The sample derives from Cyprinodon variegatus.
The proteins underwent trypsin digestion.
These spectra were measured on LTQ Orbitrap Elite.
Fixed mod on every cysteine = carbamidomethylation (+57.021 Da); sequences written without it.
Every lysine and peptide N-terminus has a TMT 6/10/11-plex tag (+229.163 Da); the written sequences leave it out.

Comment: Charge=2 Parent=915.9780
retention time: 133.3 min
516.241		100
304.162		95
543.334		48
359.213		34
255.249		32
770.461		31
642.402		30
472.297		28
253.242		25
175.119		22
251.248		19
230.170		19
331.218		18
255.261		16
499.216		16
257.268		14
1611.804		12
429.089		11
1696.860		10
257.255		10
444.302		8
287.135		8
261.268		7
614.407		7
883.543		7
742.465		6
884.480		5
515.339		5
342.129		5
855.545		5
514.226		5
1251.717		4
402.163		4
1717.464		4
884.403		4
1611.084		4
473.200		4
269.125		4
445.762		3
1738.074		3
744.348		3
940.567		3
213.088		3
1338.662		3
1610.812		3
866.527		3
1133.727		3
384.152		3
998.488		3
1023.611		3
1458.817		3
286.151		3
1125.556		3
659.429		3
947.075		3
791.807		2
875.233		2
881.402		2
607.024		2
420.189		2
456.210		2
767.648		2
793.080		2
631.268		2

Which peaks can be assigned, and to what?
  175.119 y1
  213.088 int. DP
  230.170 whole tag
  286.151 y2-H2O
  287.135 y2-NH3
  304.162 y2
  331.218 a1
  342.129 int. PDE
  359.213 b1
  402.163 y3-NH3
  444.302 a2
  472.297 b2
  499.216 y4-NH3
  515.339 a3
  516.241 y4
  543.334 b3
  614.407 a4
  631.268 y5
  642.402 b4
  742.465 a5
  744.348 y6
  770.461 b5
  855.545 a6
  883.543 b6
  940.567 b7
  1125.556 y10-CH4SO
  1251.717 b10-CH4SO

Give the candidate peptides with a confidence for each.
ELAVQLGM[Oxidation]LDPDER
Confidence: 0.99

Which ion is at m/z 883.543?
The signal at m/z 883.543 corresponds to b6, namely the first 6 residues (ELAVQL), charge 1+.

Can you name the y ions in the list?
y1, y2, y4, y5 and y6.